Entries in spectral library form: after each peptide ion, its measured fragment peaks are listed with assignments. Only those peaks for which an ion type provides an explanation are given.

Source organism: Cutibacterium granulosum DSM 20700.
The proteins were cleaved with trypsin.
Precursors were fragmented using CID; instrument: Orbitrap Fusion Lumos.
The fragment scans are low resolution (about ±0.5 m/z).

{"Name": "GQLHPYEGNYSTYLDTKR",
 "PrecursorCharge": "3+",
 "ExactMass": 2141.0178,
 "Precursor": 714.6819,
 "data": [[404.26,263,"y3"],[408.30,127,"a4"],[436.26,397,"b4"],[448.97,101,"y7 2+"],[492.37,99,"y8 2+"],[519.32,308,"y4"],[520.28,121,"y4 iso1"],[580.41,122,"b10 2+"],[632.43,403,"y5"],[633.35,117,"y5 iso1"],[795.49,367,"y6"],[796.47,164,"y6 iso1"],[825.51,97,"b7"],[854.21,999,"y14 2+"],[896.59,285,"y7"],[897.53,172,"y7 iso1"],[922.70,159,"y15 2+"],[979.33,94,"y16 2+"],[983.56,227,"y8"],[996.50,188,"b9"],[997.57,77,"b9 iso1"],[1159.64,107,"b10"]]}
Chance of being right: 0.99

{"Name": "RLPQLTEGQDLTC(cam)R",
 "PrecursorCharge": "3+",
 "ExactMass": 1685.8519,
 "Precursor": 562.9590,
 "data": [[270.17,157,"b2"],[335.20,411,"y2"],[355.34,266,"b6 2+"],[410.80,431,"b7-H2O 2+"],[419.93,182,"b7 2+"],[425.34,143,"y7 2+"],[436.21,999,"y3"],[448.40,447,"b8 2+"],[489.96,262,"y8 2+"],[495.37,291,"b4"],[512.49,634,"b9 2+"],[531.29,196,"y4-H2O or y9-H2O 2+"],[549.31,512,"y4"],[557.12,363,"precursor-H2O 3+"],[608.41,441,"b5"],[609.38,141,"b5 iso1"],[617.55,168,"b11-H2O 2+"],[626.53,846,"b11 2+"],[664.35,685,"y5"],[665.36,330,"y5 iso1"],[677.11,301,"b12 2+"],[691.46,141,"b6-H2O"],[709.48,440,"b6 or y12 2+"],[757.22,156,"b13 2+ or y13-H2O 2+"],[792.45,238,"y6"],[838.52,295,"b7"],[839.53,161,"b7 iso1"],[849.42,433,"y7"],[850.48,171,"y7 iso1"],[978.44,195,"y8"]]}
Chance of being right: 0.99

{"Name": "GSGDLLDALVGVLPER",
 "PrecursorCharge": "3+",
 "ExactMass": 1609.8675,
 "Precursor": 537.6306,
 "data": [[201.09,33,"y3 2+"],[257.61,57,"y4 2+"],[307.20,36,"y5 2+"],[385.46,70,"y7 2+"],[401.23,999,"y3"],[421.91,28,"b9 2+"],[430.15,51,"b5"],[471.43,163,"b10 2+"],[499.71,48,"b11 2+"],[514.37,528,"y4"],[515.29,107,"y4 iso1"],[525.41,40,"b6-H2O"],[543.34,65,"b6"],[549.55,215,"b12 2+"],[606.02,572,"b13 2+"],[613.41,184,"y5"],[614.42,34,"y5 iso1"],[658.40,34,"b7"],[670.41,603,"y6"],[671.43,154,"y6 iso1"],[729.44,57,"b8"],[730.37,32,"b8 iso1"],[769.42,66,"y7"],[824.48,31,"b9-H2O"],[842.48,285,"b9"],[843.45,83,"b9 iso1"],[941.55,127,"b10"],[942.53,54,"b10 iso1"],[998.59,133,"b11"],[999.52,72,"b11 iso1"],[1097.61,183,"b12"],[1098.57,118,"b12 iso1"],[1210.74,34,"b13"]]}
Chance of being right: 0.99